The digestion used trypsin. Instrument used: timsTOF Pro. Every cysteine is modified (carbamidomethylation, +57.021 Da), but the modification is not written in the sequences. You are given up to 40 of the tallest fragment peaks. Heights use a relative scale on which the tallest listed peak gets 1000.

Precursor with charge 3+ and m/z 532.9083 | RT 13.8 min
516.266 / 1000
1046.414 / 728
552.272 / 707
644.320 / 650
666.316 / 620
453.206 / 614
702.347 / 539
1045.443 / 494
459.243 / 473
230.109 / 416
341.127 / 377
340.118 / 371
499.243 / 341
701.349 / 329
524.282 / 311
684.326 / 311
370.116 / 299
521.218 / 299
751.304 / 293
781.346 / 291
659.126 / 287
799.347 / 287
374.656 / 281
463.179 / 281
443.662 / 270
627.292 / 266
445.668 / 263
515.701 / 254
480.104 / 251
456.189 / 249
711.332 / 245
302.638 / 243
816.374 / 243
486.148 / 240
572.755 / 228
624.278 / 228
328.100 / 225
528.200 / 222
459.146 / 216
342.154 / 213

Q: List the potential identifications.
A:
1) SDHIVNDDGQGHFR, secure

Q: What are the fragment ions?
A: {"340.118": "b3", "342.154": "internal GHF", "453.206": "b4", "459.243": "y3", "499.243": "y4-NH3", "516.266": "y4", "524.282": "a5", "552.272": "b5", "572.755": "y10 2+", "627.292": "y5-NH3", "644.320": "y5", "666.316": "b6", "684.326": "y6-NH3", "701.349": "y6", "781.346": "b7", "799.347": "y7-NH3", "816.374": "y7", "1045.443": "y9"}

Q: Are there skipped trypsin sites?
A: No site was missed.

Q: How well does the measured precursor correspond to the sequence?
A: Calc. m/z 532.9098, error -2.9 ppm.